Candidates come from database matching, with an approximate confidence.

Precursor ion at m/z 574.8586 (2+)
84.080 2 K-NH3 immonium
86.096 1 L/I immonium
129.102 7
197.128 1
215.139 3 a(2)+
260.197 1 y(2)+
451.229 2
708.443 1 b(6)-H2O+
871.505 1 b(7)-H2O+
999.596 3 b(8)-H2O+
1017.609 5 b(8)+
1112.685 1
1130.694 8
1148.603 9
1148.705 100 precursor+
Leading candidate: EINKKIYKI - 0.90
Mods: none; Chemical formula: C54H93N13O14; Monoisotopic mass: 1147.6965 Da; Precursor mass error: +5.4 ppm; Backbone bonds with an ion: 2 of 8; Source protein: Large ribosomal subunit protein uL3 (RPL3, P39023); Location: 279-287; Residues whose order the peaks leave open: E1-Y7

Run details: Biological source: Homo sapiens. Experimental condition: run type: fraction series; strain: SK-N-MC expressing HLA-A*02:01; material: cells; health: Ewing sarcoma; treatment: untreated; extract: HLA class I peptides (bb7.2 immunoprecipitation); fraction: 6. Protease: none. The data come from Orbitrap Fusion.